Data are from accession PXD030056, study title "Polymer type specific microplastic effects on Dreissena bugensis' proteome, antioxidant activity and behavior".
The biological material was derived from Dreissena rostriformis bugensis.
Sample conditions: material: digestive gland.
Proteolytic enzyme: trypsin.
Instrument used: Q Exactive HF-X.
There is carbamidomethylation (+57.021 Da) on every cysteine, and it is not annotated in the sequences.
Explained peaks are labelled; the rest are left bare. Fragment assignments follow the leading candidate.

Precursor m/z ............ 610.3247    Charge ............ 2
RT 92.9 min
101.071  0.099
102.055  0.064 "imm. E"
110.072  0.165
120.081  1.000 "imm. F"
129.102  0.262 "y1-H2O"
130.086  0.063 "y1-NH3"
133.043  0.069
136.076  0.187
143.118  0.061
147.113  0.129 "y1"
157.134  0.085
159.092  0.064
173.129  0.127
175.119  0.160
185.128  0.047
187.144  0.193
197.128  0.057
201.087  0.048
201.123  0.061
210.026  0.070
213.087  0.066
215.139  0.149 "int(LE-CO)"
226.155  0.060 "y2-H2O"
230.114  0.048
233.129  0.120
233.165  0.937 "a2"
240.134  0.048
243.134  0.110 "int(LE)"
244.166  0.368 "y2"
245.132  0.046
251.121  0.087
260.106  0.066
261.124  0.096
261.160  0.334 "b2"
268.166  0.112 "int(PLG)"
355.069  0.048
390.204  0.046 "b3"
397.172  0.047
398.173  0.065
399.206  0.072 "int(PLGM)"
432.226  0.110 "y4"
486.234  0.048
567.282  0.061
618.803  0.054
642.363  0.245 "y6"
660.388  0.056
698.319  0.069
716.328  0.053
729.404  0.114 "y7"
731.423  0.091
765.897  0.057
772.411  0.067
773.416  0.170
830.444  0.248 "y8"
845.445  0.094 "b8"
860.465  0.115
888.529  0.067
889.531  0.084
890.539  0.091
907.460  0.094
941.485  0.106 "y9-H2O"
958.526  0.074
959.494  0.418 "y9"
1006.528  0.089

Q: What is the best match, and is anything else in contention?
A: FLETSPLGMPK
Probability: 0.99
Close rivals: none close

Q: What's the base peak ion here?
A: Peak at m/z 120.081, assigned imm. F: the immonium ion of phenylalanine.

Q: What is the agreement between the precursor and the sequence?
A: m/z calculated: 610.3232. Resulting error: +2.5 ppm.

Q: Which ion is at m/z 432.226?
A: That's y4 at m/z 432.226, in other words the last 4 residues (GMPK), charge 1+.

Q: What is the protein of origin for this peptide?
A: Cytochrome P450 (DPMN_158840, A0A9D4EJP3, Dreissena polymorpha), residues 215 to 225; number of other genes with the same peptide: 2.